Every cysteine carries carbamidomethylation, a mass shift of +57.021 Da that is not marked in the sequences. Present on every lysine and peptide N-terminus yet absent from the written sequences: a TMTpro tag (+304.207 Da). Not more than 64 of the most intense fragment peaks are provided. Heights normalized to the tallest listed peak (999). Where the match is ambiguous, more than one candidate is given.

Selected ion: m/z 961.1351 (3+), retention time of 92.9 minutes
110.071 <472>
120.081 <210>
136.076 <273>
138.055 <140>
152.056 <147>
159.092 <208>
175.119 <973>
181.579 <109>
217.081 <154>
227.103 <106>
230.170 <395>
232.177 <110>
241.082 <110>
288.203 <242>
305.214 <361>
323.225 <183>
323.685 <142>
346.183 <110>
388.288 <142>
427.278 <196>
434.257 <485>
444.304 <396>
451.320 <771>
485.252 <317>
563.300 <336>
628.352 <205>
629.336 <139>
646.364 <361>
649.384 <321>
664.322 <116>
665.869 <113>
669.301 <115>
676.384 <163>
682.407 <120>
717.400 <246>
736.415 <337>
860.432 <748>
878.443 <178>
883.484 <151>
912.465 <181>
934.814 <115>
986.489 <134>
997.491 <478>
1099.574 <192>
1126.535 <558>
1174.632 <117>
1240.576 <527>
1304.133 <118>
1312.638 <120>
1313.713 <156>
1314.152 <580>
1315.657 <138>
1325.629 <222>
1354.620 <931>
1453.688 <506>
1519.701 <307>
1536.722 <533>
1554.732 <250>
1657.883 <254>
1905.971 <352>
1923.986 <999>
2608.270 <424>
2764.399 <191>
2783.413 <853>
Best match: EEISDHENNVT[Phospho]ILLEDSDLRR
Conf.: 0.55
Not ruled out: EEIS[Phospho]DHENNVTILLEDSDLRR 0.35
Fragment matches, taking the likeliest candidate: 175.119 [y1], 1354.620 [b9-H2O], 860.432 [b5-H2O], 1126.535 [b7-H2O], 1240.576 [b8-H2O], 1453.688 [b10-H2O], 434.257 [b1], 997.491 [b6-H2O], 110.071 [immonium H], 444.304 [y3], 305.214 [intact tag], 646.364 [y5], 1905.971 [y16-H3PO4], 563.300 [b2], 1554.732 [b11-H3PO4], 628.352 [y5-H2O], 427.278 [y3-NH3], 1099.574 [y9-NH3], 878.443 [b5], 676.384 [b3], 323.685 [y5++], 629.336 [y5-NH3], 986.489 [y8-NH3]

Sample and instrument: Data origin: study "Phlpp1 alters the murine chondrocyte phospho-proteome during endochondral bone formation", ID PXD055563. Source species: Mus musculus. The sample: material: chondrocytes; extract: phosphopeptide enriched (Fe-NTA); fraction: 05. Proteolytic enzyme: trypsin. MS instrument: Orbitrap Fusion Lumos.